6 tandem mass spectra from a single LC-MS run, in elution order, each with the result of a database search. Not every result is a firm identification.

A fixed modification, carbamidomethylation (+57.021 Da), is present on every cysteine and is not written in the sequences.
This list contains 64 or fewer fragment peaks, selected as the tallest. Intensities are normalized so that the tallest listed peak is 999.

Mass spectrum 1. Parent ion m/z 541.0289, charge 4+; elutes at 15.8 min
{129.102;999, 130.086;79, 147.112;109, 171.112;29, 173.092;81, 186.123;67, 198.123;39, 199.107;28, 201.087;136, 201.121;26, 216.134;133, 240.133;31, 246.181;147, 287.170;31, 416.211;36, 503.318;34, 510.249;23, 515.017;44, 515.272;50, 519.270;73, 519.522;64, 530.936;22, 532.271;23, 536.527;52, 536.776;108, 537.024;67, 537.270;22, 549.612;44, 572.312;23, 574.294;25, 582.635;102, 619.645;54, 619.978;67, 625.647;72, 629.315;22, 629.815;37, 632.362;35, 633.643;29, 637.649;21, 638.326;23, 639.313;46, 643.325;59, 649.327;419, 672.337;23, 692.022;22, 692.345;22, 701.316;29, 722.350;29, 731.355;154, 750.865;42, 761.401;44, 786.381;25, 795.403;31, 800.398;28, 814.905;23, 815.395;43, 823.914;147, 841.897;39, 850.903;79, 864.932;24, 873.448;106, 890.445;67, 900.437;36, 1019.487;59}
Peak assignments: y1-H2O+ = 129.102, y1-NH3+ = 130.086, y1+ = 147.112, y4+ = 503.318, precursor-H2O++++ = 536.527, precursor-NH3++++ = 536.776, precursor-NH3++++ M+1 = 537.024, precursor-NH3++++ M+2 = 537.270, y5+ = 632.362, b18+++ = 672.337, b13-NH3++ = 692.345, y6+ = 761.401, b7+ = 815.395
Call: QLQESQTSGDVKVEEKLDK
Reliability: very likely
Precursor mass error: -2.1 ppm
Residues whose order the peaks leave open: Q1-T7, S8-V13, K16-D18

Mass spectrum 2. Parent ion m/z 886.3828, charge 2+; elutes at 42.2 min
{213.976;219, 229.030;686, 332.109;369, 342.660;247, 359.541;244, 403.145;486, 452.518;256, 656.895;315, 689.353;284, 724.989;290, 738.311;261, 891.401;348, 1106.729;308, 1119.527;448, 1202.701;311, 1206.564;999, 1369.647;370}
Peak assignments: b3+ = 332.109, b4+ = 403.145, y6+ = 689.353, y8+ = 891.401, y10+ = 1119.527, y11+ = 1206.564, y12+ = 1369.647
Call: DTDAYSDLSDGEKEAR
Reliability: very likely
Precursor mass error: -1.9 ppm
Residues whose order the peaks leave open: D1-D3, D7-L8, S9-D10, G11-R16

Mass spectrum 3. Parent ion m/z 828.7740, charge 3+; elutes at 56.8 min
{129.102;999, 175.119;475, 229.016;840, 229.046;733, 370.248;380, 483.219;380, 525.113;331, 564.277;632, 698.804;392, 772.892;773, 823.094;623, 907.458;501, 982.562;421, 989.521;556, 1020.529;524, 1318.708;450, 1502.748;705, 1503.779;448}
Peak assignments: y1+ = 175.119, b3+ = 370.248, internal PQEQ = 483.219, y4+ = 564.277, precursor-NH3+++ = 823.094, y7+ = 907.458, b8+ = 982.562, y8+ = 1020.529, b11-H2O+ = 1318.708, y12+ = 1502.748
Call: KLQQENLKPQEQLTLEPYER
Reliability: very likely
Precursor mass error: -0.7 ppm
Residues whose order the peaks leave open: K1-Q3, Q4-K8, P9-Q12, T14-E16, P17-E19

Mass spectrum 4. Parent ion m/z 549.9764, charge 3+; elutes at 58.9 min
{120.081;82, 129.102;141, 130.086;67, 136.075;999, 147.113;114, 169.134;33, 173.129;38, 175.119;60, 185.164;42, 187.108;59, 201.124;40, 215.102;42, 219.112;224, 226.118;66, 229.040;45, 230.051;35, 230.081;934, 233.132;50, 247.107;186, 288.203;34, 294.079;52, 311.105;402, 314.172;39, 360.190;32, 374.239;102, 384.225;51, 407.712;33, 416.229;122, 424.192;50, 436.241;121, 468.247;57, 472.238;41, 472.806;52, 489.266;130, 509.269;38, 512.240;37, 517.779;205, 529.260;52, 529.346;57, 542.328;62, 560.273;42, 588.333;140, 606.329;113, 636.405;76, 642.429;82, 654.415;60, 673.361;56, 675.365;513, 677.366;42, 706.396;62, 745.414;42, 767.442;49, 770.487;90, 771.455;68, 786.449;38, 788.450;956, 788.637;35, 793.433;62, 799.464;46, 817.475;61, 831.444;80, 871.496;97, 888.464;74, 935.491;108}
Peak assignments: y1-H2O+ = 129.102, y1-NH3+ = 130.086, immonium Y = 136.075, y1+ = 147.113, y2-NH3+ = 201.124, y8-CH4SO++ = 384.225, y8-NH3++ = 407.712, y8++ = 416.229, y6-CH4SO+ = 542.328, y6+ = 606.329, b6-H2O+ = 636.405, b6+ = 654.415, y8-CH4SO+ = 767.442, b7-H2O+ = 799.464, b7+ = 817.475, y8+ = 831.444
Call: KLTPITYPQGLAM(ox)AK
Reliability: very likely
Precursor mass error: +0.5 ppm
Residues whose order the peaks leave open: K1-T6, P8-Q9, G10-A14
Likely co-fragmented peptide: YM(ox)LSVDNLK (2+), giving b2+ = 311.105, y3+ = 374.239, b3+ = 424.192, y4+ = 489.266, y5+ = 588.333, y6+ = 675.365, y7+ = 788.450, y8+ = 935.491

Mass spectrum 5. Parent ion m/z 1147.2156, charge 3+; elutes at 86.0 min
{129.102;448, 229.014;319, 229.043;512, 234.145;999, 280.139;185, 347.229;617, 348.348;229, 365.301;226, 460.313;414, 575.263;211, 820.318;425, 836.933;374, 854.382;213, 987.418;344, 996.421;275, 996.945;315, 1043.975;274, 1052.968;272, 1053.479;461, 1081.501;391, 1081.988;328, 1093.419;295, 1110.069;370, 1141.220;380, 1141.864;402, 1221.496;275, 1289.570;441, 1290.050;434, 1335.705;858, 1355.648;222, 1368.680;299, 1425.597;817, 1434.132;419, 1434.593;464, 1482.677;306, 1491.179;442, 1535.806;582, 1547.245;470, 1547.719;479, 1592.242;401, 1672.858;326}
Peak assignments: y1-H2O+ = 129.102, y2+ = 234.145, y3+ = 347.229, y4+ = 460.313, b7+ = 820.318, y18++ = 836.933, b17-H2O++ = 987.418, b17++ = 996.421, b18-H2O++ = 1043.975, b18++ = 1052.968, b18++ M+1 = 1053.479, b19++ = 1081.501, b9+ = 1093.419, y23++ = 1110.069, precursor-H2O+++ = 1141.220, b10+ = 1221.496, b25++ = 1289.570, y15+ = 1335.705, b12+ = 1425.597, b28++ = 1434.132, y29-H2O++ = 1482.677, y17+ = 1535.806, y30-H2O++ = 1547.245, y30-NH3++ = 1547.719, y18+ = 1672.858
Call: KEAESCDCLQGFQLTHSLGGGTGSGMGTLLISK
Reliability: likely
Next best: KEAESCDCLQGFQLTHSLGGGTGSGMGTLLLSK [long shot]

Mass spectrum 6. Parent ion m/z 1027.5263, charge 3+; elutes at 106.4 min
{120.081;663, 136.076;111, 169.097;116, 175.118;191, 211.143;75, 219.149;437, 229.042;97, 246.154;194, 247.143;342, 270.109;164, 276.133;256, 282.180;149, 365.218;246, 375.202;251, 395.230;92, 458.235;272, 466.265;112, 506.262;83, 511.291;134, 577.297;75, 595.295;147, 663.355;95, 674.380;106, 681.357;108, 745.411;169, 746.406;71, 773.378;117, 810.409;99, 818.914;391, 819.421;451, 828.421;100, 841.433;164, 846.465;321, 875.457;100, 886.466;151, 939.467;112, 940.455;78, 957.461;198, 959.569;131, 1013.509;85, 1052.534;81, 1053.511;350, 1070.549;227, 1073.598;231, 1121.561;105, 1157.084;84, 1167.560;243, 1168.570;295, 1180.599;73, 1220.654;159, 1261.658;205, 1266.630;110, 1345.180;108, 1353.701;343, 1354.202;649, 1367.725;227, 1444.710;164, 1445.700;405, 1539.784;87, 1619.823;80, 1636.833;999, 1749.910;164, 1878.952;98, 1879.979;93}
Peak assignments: immonium F = 120.081, y1+ = 175.118, internal PL = 211.143, a2+ = 219.149, b2+ = 247.143, internal PGD = 270.109, internal FQ = 276.133, internal PLA = 282.180, b3+ = 375.202, internal PSPL = 395.230, internal PSPLA = 466.265, y5+ = 674.380, y6+ = 745.411, y14-NH3++ = 810.409, y14++ = 818.914, y14++ M+1 = 819.421, y7+ = 846.465, y15++ = 875.457, y8+ = 959.569, y17++ = 1013.509, y9+ = 1073.598, y10+ = 1220.654, y22++ = 1261.658, y24-NH3++ = 1345.180, y24++ = 1353.701, y24++ M+1 = 1354.202, y11+ = 1367.725, b26-H2O++ = 1444.710, y13+ = 1539.784, y14-NH3+ = 1619.823, y14+ = 1636.833, y15+ = 1749.910, y16+ = 1878.952
Call: VFQPSPLASQFELPGDFFNLTAEEIKR
Reliability: near certain
Precursor mass error: -2.7 ppm
Residues whose order the peaks leave open: V1-F2, P4-S5, P6-Q10, G15-D16, E23-K26

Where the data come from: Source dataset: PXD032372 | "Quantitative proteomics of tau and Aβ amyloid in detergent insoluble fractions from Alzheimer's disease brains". The sample is from Homo sapiens. Recorded for this sample: material: frontal cortex; clinical group: Alzheimer's disease. Cleavage enzyme: trypsin. The mass spectrometer used was Orbitrap Eclipse, with HCD as the fragmentation method.